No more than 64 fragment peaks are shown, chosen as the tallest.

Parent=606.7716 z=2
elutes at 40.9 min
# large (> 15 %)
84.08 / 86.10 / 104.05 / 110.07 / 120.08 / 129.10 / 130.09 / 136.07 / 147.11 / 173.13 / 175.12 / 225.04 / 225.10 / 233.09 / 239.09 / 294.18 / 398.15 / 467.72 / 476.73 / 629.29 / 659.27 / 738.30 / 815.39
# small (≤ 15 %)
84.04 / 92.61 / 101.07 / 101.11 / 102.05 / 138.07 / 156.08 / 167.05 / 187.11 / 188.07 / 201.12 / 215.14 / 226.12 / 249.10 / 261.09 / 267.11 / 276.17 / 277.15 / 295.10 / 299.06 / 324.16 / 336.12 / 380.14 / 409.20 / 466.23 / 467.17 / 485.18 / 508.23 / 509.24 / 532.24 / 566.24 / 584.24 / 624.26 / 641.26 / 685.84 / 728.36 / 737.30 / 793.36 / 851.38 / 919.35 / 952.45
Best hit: MEHSVYGDFK
Confidence: confident
Modifications: none; Formula: C54H77N13O17S; Precursor error: +0.4 ppm; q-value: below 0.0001; Species: Sparus aurata; Neutral mass: 1211.529 Da; Order not fixed by the main ion series: M1-E2
Fragment assignments:
84.04  E-H2O immonium
84.08  K-NH3 immonium
101.11  K immonium
102.05  E immonium
104.05  M immonium
110.07  H immonium
120.08  F immonium
129.10  y1-H2O
130.09  y1-NH3
136.07  Y immonium
147.11  y1
187.11  internal SV
225.10  internal HS
233.09  a2
249.10  internal EH-H2O
261.09  b2
267.11  internal EH
276.17  y2-H2O
277.15  y2-NH3
294.18  y2
324.16  internal HSV
336.12  internal YGD
380.14  b3-H2O
398.15  b3
409.20  y3
466.23  y4
467.17  b4-H2O
467.72  y8-H2O^2
476.73  y8^2
485.18  b4
532.24  y9-H2O^2
566.24  b5-H2O
584.24  b5
629.29  y5
728.36  y6
815.39  y7
919.35  b8
952.45  y8

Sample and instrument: Sampled organism(s): Sparus aurata. Conditions of this sample: material: skin mucus; treatment: repeated net-handling. Proteins were subjected to digestion with trypsin. Data acquired on Q Exactive.